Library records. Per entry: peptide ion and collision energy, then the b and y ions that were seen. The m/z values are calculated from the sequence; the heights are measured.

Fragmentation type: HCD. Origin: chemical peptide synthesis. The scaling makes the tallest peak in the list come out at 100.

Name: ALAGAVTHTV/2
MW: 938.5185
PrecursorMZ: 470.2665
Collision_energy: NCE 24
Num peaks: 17
185.128 58 b2
219.134 2 y2
256.166 14 b3
313.187 3 b4
314.177 1 y6(2+)
356.193 5 y3
378.206 14 y8(2+)
384.224 6 b5
411.727 2 b9(2+)
434.748 5 y9(2+)
457.241 11 y4
483.293 2 b6
556.309 14 y5
627.346 9 y6
684.367 44 y7
721.399 1 b8
755.405 100 y8

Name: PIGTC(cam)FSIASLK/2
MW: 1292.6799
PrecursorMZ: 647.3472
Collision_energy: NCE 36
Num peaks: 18
147.113 33 y1
211.144 40 b2
260.197 20 y2
268.166 19 b3
347.229 37 y3
369.213 9 b4
418.266 49 y4
463.244 2 y8(2+)
529.244 5 b5
531.350 16 y5
618.382 33 y6
676.312 3 b6
763.344 9 b7
765.451 26 y7
925.481 24 y8
1026.529 15 y9
1083.550 100 y10
1196.634 21 y11

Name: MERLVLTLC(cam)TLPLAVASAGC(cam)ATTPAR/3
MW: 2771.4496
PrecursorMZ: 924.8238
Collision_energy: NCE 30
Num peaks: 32
175.119 13 y1
261.090 1 b2
343.209 46 y3
422.241 3 b7(2+)
444.257 25 y4
478.784 5 b8(2+)
545.304 18 y5
558.799 2 b9(2+)
609.323 8 b10(2+)
616.341 16 y6
629.344 12 b5
665.865 8 b11(2+)
714.391 9 b12(2+)
721.875 11 y15(2+)
742.428 14 b6
770.933 6 b13(2+)
776.372 23 y7
806.452 7 b14(2+)
833.393 100 y8
843.476 15 b7
904.431 43 y9
956.560 19 b8
991.463 78 y10
1062.500 67 y11
1116.590 8 b9
1161.568 36 y12
1217.638 21 b10
1232.605 23 y13
1330.722 64 b11
1345.689 6 y14
1442.742 46 y15
1611.896 5 b14

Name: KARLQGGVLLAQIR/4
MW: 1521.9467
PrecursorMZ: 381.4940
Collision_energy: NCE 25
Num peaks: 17
175.119 5 y1
208.634 1 y3(2+)
244.153 6 y4(2+)
288.203 14 y2
300.695 3 y5(2+)
356.217 4 b7(2+)
405.751 55 b8(2+)
416.262 38 y3
462.293 100 b9(2+)
487.299 64 y4
518.835 24 b10(2+)
554.353 3 b11(2+)
597.383 2 b5
600.383 11 y5
711.426 1 b7
810.494 7 b8
923.578 3 b9

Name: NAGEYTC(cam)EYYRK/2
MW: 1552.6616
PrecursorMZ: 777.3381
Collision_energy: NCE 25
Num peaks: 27
147.113 4 y1
186.087 53 b2
243.109 16 b3
303.214 13 y2
372.151 41 b4
466.277 12 y3
510.234 2 y7(2+)
535.215 9 b5
591.766 15 y8(2+)
629.341 19 y4
636.262 6 b6
656.287 10 y9(2+)
684.798 100 y10(2+)
704.285 6 b11(2+)
720.317 54 y11(2+)
758.383 12 y5
796.293 2 b7
918.414 30 y6
925.336 3 b8
1019.461 56 y7
1088.399 2 b9
1182.525 60 y8
1251.462 2 b10
1311.567 13 y9
1368.589 42 y10
1407.563 5 b11
1439.626 1 y11

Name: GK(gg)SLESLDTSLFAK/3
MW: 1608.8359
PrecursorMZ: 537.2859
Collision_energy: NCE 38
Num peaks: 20
147.113 26 y1
183.113 4 y3(2+)
218.150 40 y2
300.167 18 b2
315.166 3 b5(2+)
358.682 2 b6(2+)
365.218 66 y3
387.199 25 b3
478.302 29 y4
500.283 13 b4
565.334 45 y5
629.325 14 b5
666.382 58 y6
716.357 31 b6
781.409 100 y7
829.441 4 b7
894.493 7 y8
944.468 2 b8
981.525 9 y9
1110.568 3 y10

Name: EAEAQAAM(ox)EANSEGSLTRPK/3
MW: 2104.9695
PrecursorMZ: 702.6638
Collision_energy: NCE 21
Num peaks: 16
201.087 13 b2
244.166 1 y2
330.130 7 b3
401.167 4 b4
487.767 1 y9(2+)
529.225 4 b5
544.788 2 y10(2+)
580.307 3 y11(2+)
600.262 3 b6
644.828 6 y12(2+)
718.346 18 y13(2+)
753.865 53 y14(2+)
789.383 100 y15(2+)
853.412 47 y16(2+)
888.931 31 y17(2+)
953.452 19 y18(2+)

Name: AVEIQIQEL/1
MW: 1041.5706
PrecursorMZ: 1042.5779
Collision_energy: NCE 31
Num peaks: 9
132.102 7 y1
171.113 41 b2
300.155 100 b3
389.203 9 y3
413.239 50 b4
502.287 7 y4
541.298 45 b5
654.382 26 b6
782.441 5 b7

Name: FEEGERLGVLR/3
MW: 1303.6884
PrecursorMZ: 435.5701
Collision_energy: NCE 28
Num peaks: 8
175.119 4 y1
277.118 10 b2
357.243 3 y6(2+)
444.293 3 y4
450.275 24 y8(2+)
514.796 100 y9(2+)
557.377 2 y5
579.317 64 y10(2+)

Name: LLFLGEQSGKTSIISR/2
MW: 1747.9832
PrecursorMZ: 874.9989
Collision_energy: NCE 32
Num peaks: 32
175.119 13 y1
227.175 98 b2
262.151 17 y2
374.244 64 b3
375.235 23 y3
431.261 6 y8(2+)
474.777 2 y9(2+)
487.328 3 b4
488.319 8 y4
538.807 6 y10(2+)
544.349 3 b5
575.351 15 y5
603.328 7 y11(2+)
631.839 42 y12(2+)
673.392 4 b6
676.399 33 y6
688.381 49 y13(2+)
761.915 71 y14(2+)
801.451 3 b7
804.494 10 y7
818.457 13 y15(2+)
861.515 39 y8
888.483 4 b8
948.547 59 y9
1076.606 43 y10
1174.647 2 b11
1205.648 22 y11
1261.679 2 b12
1262.670 100 y12
1374.763 1 b13
1375.754 30 y13
1522.822 19 y14

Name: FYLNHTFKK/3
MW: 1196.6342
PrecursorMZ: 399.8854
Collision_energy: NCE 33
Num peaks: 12
147.113 100 y1
275.208 30 y2
311.139 10 b2
330.695 17 y5(2+)
387.716 27 y6(2+)
422.276 27 y3
444.259 30 y7(2+)
523.324 43 y4
525.790 17 y8(2+)
660.383 30 y5
774.426 33 y6
887.510 7 y7

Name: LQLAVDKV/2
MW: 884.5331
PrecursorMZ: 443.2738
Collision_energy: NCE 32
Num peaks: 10
118.086 28 y1
242.150 100 b2
246.181 45 y2
355.234 10 b3
361.208 49 y3
460.277 28 y4
531.314 44 y5
640.366 14 b6
644.398 73 y6
772.456 9 y7